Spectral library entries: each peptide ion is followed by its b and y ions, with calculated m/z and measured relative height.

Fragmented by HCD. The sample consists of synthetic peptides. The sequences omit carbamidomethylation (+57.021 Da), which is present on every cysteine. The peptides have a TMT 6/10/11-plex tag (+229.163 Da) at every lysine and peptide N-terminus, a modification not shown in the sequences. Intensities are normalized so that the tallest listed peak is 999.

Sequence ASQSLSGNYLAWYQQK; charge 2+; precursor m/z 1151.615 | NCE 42
> 301.207: 839 [b1]
> 376.276: 829 [y1]
> 388.239: 679 [b2]
> 504.334: 539 [y2]
> 516.298: 789 [b3]
> 603.330: 999 [b4]
> 632.393: 340 [y3]
> 716.414: 450 [b5]
> 795.456: 330 [y4]
> 803.446: 290 [b6]
> 860.468: 170 [b7]
> 974.510: 679 [b8]
> 981.536: 160 [y5]
> 1052.573: 100 [y6]
> 1137.574: 310 [b9]
> 1165.657: 30 [y7]
> 1250.658: 130 [b10]
> 1321.695: 110 [b11]
> 1507.774: 10 [b12]

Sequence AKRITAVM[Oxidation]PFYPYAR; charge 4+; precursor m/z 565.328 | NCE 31
> 175.119: 60 [y1]
> 246.156: 20 [y2]
> 253.640: 120 [y4(2+)]
> 335.171: 30 [y5(2+)]
> 367.250: 20 [b6(3+)]
> 400.273: 100 [b7(3+)]
> 409.219: 50 [y3]
> 449.285: 999 [b8(3+)]
> 457.232: 70 [y7(2+)]
> 481.635: 60 [b9(3+)]
> 506.272: 769 [y4]
> 530.658: 230 [b10(3+)]
> 550.371: 40 [b6(2+)]
> 585.013: 70 [b11(3+)]
> 599.905: 200 [b7(2+)]
> 669.336: 320 [y5]
> 673.423: 330 [b8(2+)]
> 795.484: 80 [b10(2+)]
> 816.404: 50 [y6]
> 877.015: 30 [b11(2+)]
> 913.457: 160 [y7]

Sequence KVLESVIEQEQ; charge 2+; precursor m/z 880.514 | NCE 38
> 147.076: 270 [y1]
> 276.119: 50 [y2]
> 404.178: 20 [y3]
> 508.331: 999 [b5(2+)]
> 557.865: 889 [b6(2+)]
> 587.428: 240 [b1]
> 614.407: 420 [b7(2+)]
> 678.929: 380 [b8(2+)]
> 686.497: 140 [b2]
> 742.958: 110 [b9(2+)]
> 799.581: 90 [b3]
> 807.479: 10 [b10(2+)]
> 928.623: 180 [b4]
> 1015.655: 270 [b5]
> 1114.724: 190 [b6]
> 1227.808: 90 [b7]
> 1356.850: 50 [b8]

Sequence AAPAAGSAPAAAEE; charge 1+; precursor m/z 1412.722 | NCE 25
> 301.207: 40 [b1]
> 372.244: 250 [b2]
> 469.297: 20 [b3]
> 540.334: 140 [b4]
> 587.267: 240 [y6]
> 611.371: 270 [b5]
> 658.304: 50 [y7]
> 668.393: 110 [b6]
> 755.425: 260 [b7]
> 802.358: 20 [y9]
> 826.462: 999 [b8]
> 873.395: 30 [y10]
> 923.515: 30 [b9]
> 994.552: 150 [b10]
> 1041.485: 350 [y12]
> 1065.589: 230 [b11]
> 1112.522: 140 [y13]
> 1136.626: 180 [b12]
> 1265.669: 190 [b13]

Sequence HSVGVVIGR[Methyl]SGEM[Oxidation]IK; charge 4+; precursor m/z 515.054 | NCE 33
> 184.118: 20 [b1(2+)]
> 227.634: 90 [b2(2+)]
> 277.168: 60 [b3(2+)]
> 305.679: 380 [b4(2+)]
> 318.701: 30 [y3(2+)]
> 355.213: 250 [b5(2+)]
> 367.229: 140 [b1]
> 376.276: 230 [y1]
> 404.748: 100 [b6(2+)]
> 417.243: 30 [y9(3+)]
> 450.266: 10 [y10(3+)]
> 454.261: 240 [b2]
> 489.360: 110 [y2]
> 502.295: 30 [y12(3+)]
> 535.318: 30 [y13(3+)]
> 540.308: 20 [y7(2+)]
> 553.330: 160 [b3]
> 568.818: 539 [y8(2+)]
> 610.351: 509 [b4]
> 625.360: 999 [y9(2+)]
> 636.395: 20 [y3]
> 674.895: 619 [y10(2+)]
> 709.419: 350 [b5]
> 711.407: 110 [b12(2+)]
> 724.429: 60 [y11(2+)]
> 752.940: 280 [y12(2+)]
> 784.924: 30 [b13(2+)]
> 808.488: 70 [b6]

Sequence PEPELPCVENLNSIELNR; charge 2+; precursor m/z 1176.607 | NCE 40
> 175.119: 340 [y1]
> 289.162: 70 [y2]
> 327.223: 40 [b1]
> 402.246: 260 [y3]
> 456.266: 999 [b2]
> 531.289: 90 [y4]
> 553.318: 90 [b3]
> 644.373: 70 [y5]
> 682.361: 959 [b4]
> 731.405: 140 [y6]
> 795.445: 619 [b5]
> 845.448: 110 [y7]
> 892.498: 20 [b6]
> 958.532: 110 [y8]
> 1052.528: 170 [b7]
> 1072.575: 270 [y9]
> 1151.597: 60 [b8]
> 1201.617: 90 [y10]
> 1280.639: 70 [b9]
> 1300.686: 90 [y11]
> 1394.682: 80 [b10]
> 1460.716: 70 [y12]
> 1507.766: 20 [b11]
> 1557.769: 430 [y13]
> 1670.853: 150 [y14]
> 1799.896: 20 [y15]
> 1896.948: 280 [y16]

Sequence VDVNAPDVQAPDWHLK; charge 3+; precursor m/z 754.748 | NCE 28
> 313.713: 220 [y3(2+)]
> 329.239: 60 [b1]
> 376.276: 390 [y1]
> 406.753: 330 [y4(2+)]
> 444.266: 130 [b2]
> 464.266: 30 [y5(2+)]
> 489.360: 420 [y2]
> 512.792: 999 [y6(2+)]
> 543.334: 70 [b3]
> 548.311: 350 [y7(2+)]
> 612.340: 40 [y8(2+)]
> 626.419: 300 [y3]
> 657.377: 190 [b4]
> 661.875: 180 [y9(2+)]
> 728.414: 699 [b5]
> 767.914: 90 [y11(2+)]
> 803.433: 20 [y12(2+)]
> 812.498: 110 [y4]
> 860.454: 20 [y13(2+)]
> 887.442: 80 [b14(2+)]
> 909.989: 10 [y14(2+)]
> 927.525: 40 [y5]
> 940.494: 330 [b7]
> 943.984: 40 [b15(2+)]
> 967.502: 10 [y15(2+)]
> 1024.578: 430 [y6]
> 1039.562: 140 [b8]
> 1095.615: 100 [y7]
> 1167.621: 100 [b9]
> 1223.673: 30 [y8]
> 1238.658: 150 [b10]
> 1450.738: 30 [b12]